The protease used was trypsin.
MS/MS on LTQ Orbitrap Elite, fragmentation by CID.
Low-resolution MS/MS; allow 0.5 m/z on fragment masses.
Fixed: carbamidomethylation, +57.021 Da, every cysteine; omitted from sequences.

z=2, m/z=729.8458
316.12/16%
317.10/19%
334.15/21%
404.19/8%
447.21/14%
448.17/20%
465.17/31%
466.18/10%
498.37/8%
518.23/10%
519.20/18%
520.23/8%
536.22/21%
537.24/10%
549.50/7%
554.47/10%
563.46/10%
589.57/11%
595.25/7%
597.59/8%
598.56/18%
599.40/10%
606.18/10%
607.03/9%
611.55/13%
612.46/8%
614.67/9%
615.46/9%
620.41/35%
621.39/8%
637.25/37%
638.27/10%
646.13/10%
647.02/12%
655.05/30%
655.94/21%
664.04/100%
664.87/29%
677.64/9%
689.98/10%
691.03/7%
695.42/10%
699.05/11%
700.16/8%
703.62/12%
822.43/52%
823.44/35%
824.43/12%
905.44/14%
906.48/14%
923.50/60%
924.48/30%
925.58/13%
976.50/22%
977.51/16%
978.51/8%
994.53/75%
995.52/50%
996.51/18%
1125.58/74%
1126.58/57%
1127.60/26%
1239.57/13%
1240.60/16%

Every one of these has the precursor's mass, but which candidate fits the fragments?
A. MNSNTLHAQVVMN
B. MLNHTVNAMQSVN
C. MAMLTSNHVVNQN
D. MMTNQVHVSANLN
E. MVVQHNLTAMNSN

E

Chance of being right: 0.99
Peak labels: b12++ or y12++ at 664.04, b9 at 994.53, b10 at 1125.58, b8 at 923.50, b10 isotope at 1126.58, b7 at 822.43, b9 isotope at 995.52, y6 at 637.25, b7 isotope at 823.44, b11++ at 620.41, y4 at 465.17, b8 isotope at 924.48, b9-H2O at 976.50, y3 at 334.15, y5 at 536.22, y4-NH3 at 448.17, y3-NH3 at 317.10, y5-NH3 at 519.20, y3-H2O at 316.12, y4-H2O at 447.21, b8-H2O at 905.44, b11 at 1239.57, b10++ at 563.46, y6 isotope at 638.27, y4 isotope at 466.18, y5-H2O at 518.23, y5 isotope at 537.24, y5-NH3 isotope at 520.23, b5 at 595.25